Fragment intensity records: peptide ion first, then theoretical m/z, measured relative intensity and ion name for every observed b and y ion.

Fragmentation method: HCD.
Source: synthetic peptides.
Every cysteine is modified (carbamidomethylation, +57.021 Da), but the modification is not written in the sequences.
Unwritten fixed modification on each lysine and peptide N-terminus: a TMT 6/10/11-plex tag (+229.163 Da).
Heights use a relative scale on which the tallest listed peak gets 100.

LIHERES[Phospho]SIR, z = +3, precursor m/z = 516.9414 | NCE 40
<pre>
175.119 <100%> = y1
288.203 <7%> = y2
297.202 <22%> = b3++
343.254 <27%> = b1
361.724 <8%> = b4++
375.235 <14%> = y3
439.774 <12%> = b5++
456.338 <56%> = b2
504.295 <4%> = b6++
593.397 <12%> = b3
722.440 <8%> = b4
</pre>

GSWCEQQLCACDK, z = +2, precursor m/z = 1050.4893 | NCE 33
<pre>
287.192 <9%> = b1
374.224 <20%> = b2
376.276 <100%> = y1
491.303 <11%> = y2
560.303 <21%> = b3
651.333 <24%> = y3
720.334 <18%> = b4
722.370 <25%> = y4
849.376 <25%> = b5
882.401 <38%> = y5
977.435 <22%> = b6
995.485 <21%> = y6
1105.493 <28%> = b7
1123.544 <11%> = y7
1218.578 <17%> = b8
1251.602 <9%> = y8
1378.608 <8%> = b9
1380.645 <6%> = y9
1724.703 <12%> = b12
</pre>

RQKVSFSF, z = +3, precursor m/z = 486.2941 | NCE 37
<pre>
166.086 <100%> = y1
193.639 <8%> = b1++
253.118 <49%> = y2
386.271 <11%> = b1
436.298 <12%> = b3++
514.330 <9%> = b2
529.348 <39%> = b5++
602.882 <25%> = b6++
646.398 <9%> = b7++
943.545 <7%> = y6
</pre>

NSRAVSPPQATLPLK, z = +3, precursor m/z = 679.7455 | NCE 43
<pre>
293.710 <9%> = y3++
294.177 <15%> = b3++
329.695 <6%> = b4++
344.213 <7%> = b1
376.276 <80%> = y1
379.230 <5%> = b5++
422.746 <14%> = b6++
431.245 <3%> = b2
471.272 <13%> = b7++
489.360 <33%> = y2
519.798 <23%> = b8++
583.828 <61%> = b9++
586.413 <100%> = y3
619.346 <26%> = b10++
658.383 <4%> = b4
669.870 <10%> = b11++
699.497 <9%> = y4
726.412 <1%> = b12++
757.452 <4%> = b5
800.544 <4%> = y5
844.484 <8%> = b6
871.581 <4%> = y6
941.537 <1%> = b7
1166.648 <2%> = b9
1237.685 <1%> = b10
1338.733 <1%> = b11
</pre>

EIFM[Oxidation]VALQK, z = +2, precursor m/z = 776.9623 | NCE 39
<pre>
359.213 <100%> = b1
376.276 <49%> = y1
472.297 <60%> = b2
504.334 <38%> = y2
617.418 <30%> = y3
619.365 <43%> = b3
688.456 <42%> = y4
766.401 <11%> = b4
787.524 <21%> = y5
865.469 <8%> = b5
934.559 <2%> = y6
936.506 <8%> = b6
1049.590 <4%> = b7
1081.628 <2%> = y7
</pre>

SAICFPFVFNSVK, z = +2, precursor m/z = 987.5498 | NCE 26
<pre>
317.202 <18%> = b1
376.276 <64%> = y1
388.239 <35%> = b2
475.344 <16%> = y2
501.323 <69%> = b3
562.376 <20%> = y3
657.376 <5%> = y9++
661.354 <59%> = b4
676.419 <27%> = y4
737.392 <3%> = y10++
808.422 <100%> = b5
823.488 <45%> = y5
922.556 <12%> = y6
1052.544 <14%> = b7
1069.624 <6%> = y7
1151.612 <24%> = b8
1166.677 <84%> = y8
1298.681 <6%> = b9
1313.745 <22%> = y9
1412.723 <5%> = b10
1473.776 <27%> = y10
1586.860 <7%> = y11
1598.824 <7%> = b12
</pre>

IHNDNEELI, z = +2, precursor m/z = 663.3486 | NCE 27
<pre>
132.102 <1%> = y1
245.186 <7%> = y2
412.217 <5%> = b5++
476.738 <19%> = b6++
480.313 <3%> = b2
541.259 <100%> = b7++
594.356 <1%> = b3
597.801 <39%> = b8++
709.383 <2%> = b4
823.426 <2%> = b5
952.469 <3%> = b6
1081.511 <7%> = b7
</pre>

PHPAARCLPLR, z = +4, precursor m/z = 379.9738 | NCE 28
<pre>
175.119 <7%> = y1
193.132 <2%> = y3++
232.645 <15%> = b2++
288.203 <1%> = y2
327.223 <3%> = b1
340.518 <2%> = b7+++
351.871 <100%> = y9+++
352.208 <50%> = b5++
378.213 <4%> = b8+++
385.256 <12%> = y3
430.259 <1%> = b6++
443.258 <19%> = y7++
464.282 <41%> = b2
478.777 <57%> = y8++
498.340 <1%> = y4
527.303 <85%> = y9++
566.816 <2%> = b8++
658.370 <1%> = y5
</pre>

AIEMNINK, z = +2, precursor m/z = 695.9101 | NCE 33
<pre>
301.207 <100%> = b1
376.276 <43%> = y1
414.291 <63%> = b2
490.319 <62%> = y2
543.334 <70%> = b3
603.403 <27%> = y3
674.374 <31%> = b4
717.446 <36%> = y4
788.417 <39%> = b5
848.486 <37%> = y5
901.501 <24%> = b6
977.529 <36%> = y6
1015.544 <13%> = b7
1090.613 <24%> = y7
</pre>

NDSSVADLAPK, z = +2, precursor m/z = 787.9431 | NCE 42
<pre>
344.213 <18%> = b1
376.276 <27%> = y1
459.240 <49%> = b2
473.328 <100%> = y2
544.366 <12%> = y3
546.272 <16%> = b3
633.304 <30%> = b4
657.450 <8%> = y4
732.373 <15%> = b5
772.477 <2%> = y5
803.410 <8%> = b6
843.514 <2%> = y6
918.437 <53%> = b7
1031.521 <8%> = b8
1102.558 <4%> = b9
</pre>

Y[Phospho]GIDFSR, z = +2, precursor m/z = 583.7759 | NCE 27
<pre>
175.119 <20%> = y1
262.151 <8%> = y2
409.219 <100%> = y3
524.246 <4%> = y4
530.221 <1%> = b2
643.305 <5%> = b3
694.352 <2%> = y6
758.332 <61%> = b4
905.401 <8%> = b5
992.433 <5%> = b6
</pre>

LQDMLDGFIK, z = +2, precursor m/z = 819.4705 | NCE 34
<pre>
343.254 <40%> = b1
376.276 <65%> = y1
471.313 <22%> = b2
489.360 <20%> = y2
586.340 <82%> = b3
636.428 <7%> = y3
693.450 <100%> = y4
717.380 <23%> = b4
808.477 <22%> = y5
830.464 <17%> = b5
921.561 <14%> = y6
945.491 <75%> = b6
1002.513 <9%> = b7
1052.601 <36%> = y7
1149.581 <19%> = b8
1167.628 <13%> = y8
1262.665 <11%> = b9
1295.687 <12%> = y9
</pre>

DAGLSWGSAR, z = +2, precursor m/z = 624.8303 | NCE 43
<pre>
175.119 <100%> = y1
246.156 <13%> = y2
345.197 <74%> = b1
390.210 <12%> = y4
416.234 <22%> = b2
473.256 <65%> = b3
576.289 <12%> = y5
586.340 <56%> = b4
663.321 <13%> = y6
673.372 <61%> = b5
776.405 <5%> = y7
833.426 <10%> = y8
859.451 <5%> = b6
904.464 <79%> = y9
916.473 <12%> = b7
</pre>